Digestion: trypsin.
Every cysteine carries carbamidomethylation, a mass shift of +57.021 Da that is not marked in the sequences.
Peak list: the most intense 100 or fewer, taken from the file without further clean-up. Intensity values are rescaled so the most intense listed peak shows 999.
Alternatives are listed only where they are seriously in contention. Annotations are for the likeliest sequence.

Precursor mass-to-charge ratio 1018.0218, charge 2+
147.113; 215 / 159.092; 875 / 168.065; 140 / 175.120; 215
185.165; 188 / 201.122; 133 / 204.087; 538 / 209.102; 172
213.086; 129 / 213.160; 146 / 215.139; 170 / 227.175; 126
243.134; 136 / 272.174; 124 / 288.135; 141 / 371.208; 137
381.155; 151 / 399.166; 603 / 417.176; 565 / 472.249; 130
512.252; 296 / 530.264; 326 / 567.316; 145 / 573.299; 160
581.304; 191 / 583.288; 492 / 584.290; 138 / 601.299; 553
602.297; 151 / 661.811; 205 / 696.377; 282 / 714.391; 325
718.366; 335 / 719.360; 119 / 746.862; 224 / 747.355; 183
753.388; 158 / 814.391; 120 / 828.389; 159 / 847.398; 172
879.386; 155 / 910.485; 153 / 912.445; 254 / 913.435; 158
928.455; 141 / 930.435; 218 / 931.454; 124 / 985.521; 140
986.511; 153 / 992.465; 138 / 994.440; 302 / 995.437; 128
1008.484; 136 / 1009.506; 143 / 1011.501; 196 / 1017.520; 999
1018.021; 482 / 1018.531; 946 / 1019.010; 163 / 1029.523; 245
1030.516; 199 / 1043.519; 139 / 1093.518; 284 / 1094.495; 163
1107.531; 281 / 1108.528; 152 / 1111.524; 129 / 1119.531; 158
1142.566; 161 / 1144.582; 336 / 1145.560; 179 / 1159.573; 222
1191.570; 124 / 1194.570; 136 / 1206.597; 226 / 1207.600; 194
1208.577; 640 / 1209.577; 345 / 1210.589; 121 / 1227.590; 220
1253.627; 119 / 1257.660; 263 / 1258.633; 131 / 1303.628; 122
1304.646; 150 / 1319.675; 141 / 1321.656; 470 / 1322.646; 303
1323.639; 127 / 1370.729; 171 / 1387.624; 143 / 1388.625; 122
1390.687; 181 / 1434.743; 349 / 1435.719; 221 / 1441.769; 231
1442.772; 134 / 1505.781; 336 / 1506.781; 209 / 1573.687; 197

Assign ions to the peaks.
[(1018.531, "p^2+ 13C"), (159.092, "immonium W"), (1208.577, "y10"), (399.166, "b3-H2O"), (417.176, "b3"), (601.299, "b5"), (583.288, "b5-H2O"), (1018.021, "p^2+"), (1321.656, "y11"), (1434.743, "y12"), (1209.577, "y10 13C"), (1505.781, "y13"), (1144.582, "y10-CH4SO"), (718.366, "y6"), (530.264, "b4"), (714.391, "b6"), (994.440, "y8"), (512.252, "b4-H2O"), (696.377, "b6-H2O"), (1107.531, "y9"), (1257.660, "y11-CH4SO"), (1506.781, "y13 13C"), (581.304, "y5"), (847.398, "y7"), (215.139, "int(LT)"), (753.388, "y13^2+"), (1108.528, "y9 13C"), (1304.646, "y11-NH3"), (1009.506, "p-NH3^2+"), (288.135, "int(TW)"), (584.290, "b5-H2O 13C"), (371.208, "int(WLA)"), (213.086, "b2-H2O"), (995.437, "y8 13C"), (227.175, "int(LL)"), (1303.628, "y11-H2O"), (1210.589, "y10 13C2")]

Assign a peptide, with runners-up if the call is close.
ETWLALLTIM[+15.9949]EHTLNHP
Estimated probability: 0.99

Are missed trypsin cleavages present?
No, none.

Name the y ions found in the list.
y5, y6, y7, y8, y9, y10, y11, y12 and y13.

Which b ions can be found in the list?
b3, b4, b5 and b6.

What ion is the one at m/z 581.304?
The peak at m/z 581.304 is the ion y5, which here means the last 5 residues (TLNHP), charge 1+.